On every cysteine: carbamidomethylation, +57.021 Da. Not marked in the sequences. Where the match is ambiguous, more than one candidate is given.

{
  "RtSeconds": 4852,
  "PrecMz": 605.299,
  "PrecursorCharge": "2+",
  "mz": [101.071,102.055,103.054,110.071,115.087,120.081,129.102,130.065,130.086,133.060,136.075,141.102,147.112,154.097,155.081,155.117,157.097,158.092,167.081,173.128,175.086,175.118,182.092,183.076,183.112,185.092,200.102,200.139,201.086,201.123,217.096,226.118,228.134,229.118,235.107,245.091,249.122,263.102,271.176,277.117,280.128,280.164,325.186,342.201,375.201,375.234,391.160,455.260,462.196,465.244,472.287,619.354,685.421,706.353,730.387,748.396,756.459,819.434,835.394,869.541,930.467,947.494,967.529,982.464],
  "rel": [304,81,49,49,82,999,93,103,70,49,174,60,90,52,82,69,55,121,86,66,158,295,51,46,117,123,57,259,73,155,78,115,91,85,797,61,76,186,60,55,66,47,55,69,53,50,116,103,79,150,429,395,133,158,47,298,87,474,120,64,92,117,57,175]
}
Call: DFQAEFPSLR
ID confidence: confident
Mods: none
Calculated monoisotopic mass: 1208.5826 Da
Cleavages seen: 7 of 9
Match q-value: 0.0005
From protein: BMA-PAT-4 (bma-pat-4, A0A0H5S8R0)
Order not fixed by the main ion series: D1-F2, S8-L9
Interpreted peaks: imm Q (101.07) | imm E (102.06) | imm F (120.08) | int(PS-CO) (157.10) | y1-NH3 (158.09) | int(PS-H2O) (167.08) | int(SL-CO) (173.13) | y1 (175.12) | int(AE-H2O) (183.08) | int(SL-H2O) (183.11) | int(PS) (185.09) | int(QA) (200.10) | int(AE) (201.09) | int(SL) (201.12) | a2 (235.11) | b2-H2O (245.09) | int(EF-CO) (249.12) | b2 (263.10) | y2-NH3 (271.18) | int(EF) (277.12) | y3 (375.23) | b3 (391.16) | y4-NH3 (455.26) | b4 (462.20) | y8-H2O(2+) (465.24) | y4 (472.29) | y5 (619.35) | y6-H2O (730.39) | y6 (748.40) | y7 (819.43) | y8-NH3 (930.47) | y8 (947.49)
Looks chimeric with: LDILAPQVTIK/2 at m/z 605.87, with y1 (147.11) | b2 (229.12) | b3 (342.20) | y6 (685.42) | y7 (756.46) | y8 (869.54)

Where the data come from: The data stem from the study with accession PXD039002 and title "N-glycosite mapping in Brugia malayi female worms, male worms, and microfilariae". The analysed material came from Brugia malayi. Experimental condition: material: microfilariae; time: microfilariae; treatment: PNGase F deglycosylation in 18O water; extract: total tryptic peptides (no enrichment). Digestion was done with trypsin. Tandem mass spectra were obtained on Q Exactive by means of HCD fragmentation.